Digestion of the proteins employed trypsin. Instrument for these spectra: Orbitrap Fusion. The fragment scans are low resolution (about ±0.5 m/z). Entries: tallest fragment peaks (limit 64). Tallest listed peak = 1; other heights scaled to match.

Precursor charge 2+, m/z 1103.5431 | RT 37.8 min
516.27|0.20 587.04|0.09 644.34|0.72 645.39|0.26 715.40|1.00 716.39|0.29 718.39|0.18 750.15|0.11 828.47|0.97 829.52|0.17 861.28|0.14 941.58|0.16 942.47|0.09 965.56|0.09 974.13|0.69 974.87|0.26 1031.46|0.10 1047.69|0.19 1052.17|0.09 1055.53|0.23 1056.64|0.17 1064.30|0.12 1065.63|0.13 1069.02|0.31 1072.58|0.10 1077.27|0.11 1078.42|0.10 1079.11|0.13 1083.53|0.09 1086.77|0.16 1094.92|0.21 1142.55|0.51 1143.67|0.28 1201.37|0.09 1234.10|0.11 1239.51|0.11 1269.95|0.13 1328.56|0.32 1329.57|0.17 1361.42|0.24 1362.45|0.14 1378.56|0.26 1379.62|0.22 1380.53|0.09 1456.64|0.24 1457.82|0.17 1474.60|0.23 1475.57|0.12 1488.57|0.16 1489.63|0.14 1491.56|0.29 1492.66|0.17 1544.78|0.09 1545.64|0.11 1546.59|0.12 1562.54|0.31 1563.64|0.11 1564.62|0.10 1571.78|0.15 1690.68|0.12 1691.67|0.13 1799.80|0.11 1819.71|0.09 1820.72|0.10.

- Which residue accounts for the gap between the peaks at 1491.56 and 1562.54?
  The distance between the peaks is 70.98, which fits the residue mass of alanine (A), 71.04.

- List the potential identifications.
  MQFGGNDQWSNIIAGAELVR [99%]

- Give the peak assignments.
  516.27 (y4); 587.04 (y5); 644.34 (y6); 715.40 (y7); 828.47 (y8); 941.58 (y9); 1055.53 (y10); 1142.55 (y11); 1328.56 (y12); 1456.64 (y13); 1571.78 (y14); 1799.80 (y17); 974.13 (y18++); 750.15 (b7); 1064.30 (b9); 1378.56 (b12); 1491.56 (b13); 1562.54 (b14); 1690.68 (b16); 1819.71 (b17); 861.28 (b8-NH3); 1361.42 (b12-NH3); 1474.60 (b13-NH3); 1545.64 (b14-NH3); 645.39 (y6 M+1); 716.39 (y7 M+1); 829.52 (y8 M+1); 942.47 (y9 M+1); 1056.64 (y10 M+1); 1143.67 (y11 M+1); 1329.57 (y12 M+1); 1362.45 (b12-NH3 M+1); 1379.62 (b12 M+1); 1457.82 (y13 M+1); 1475.57 (b13-NH3 M+1); 1492.66 (b13 M+1); 1546.59 (b14-NH3 M+1); 1563.64 (b14 M+1); 1691.67 (b16 M+1); 1820.72 (b17 M+1)

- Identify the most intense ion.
  m/z 715.40: y7, the last 7 residues (AGAELVR), charge 1+.

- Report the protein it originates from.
  Tyrosine--tRNA ligase (tyrS, A0ABT5USK4), residues 187 to 206.

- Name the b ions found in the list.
  b7, b9, b12, b13, b14, b16 and b17.

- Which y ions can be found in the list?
  y4, y5, y6, y7, y8, y9, y10, y11, y12, y13, y14, y17 and y18.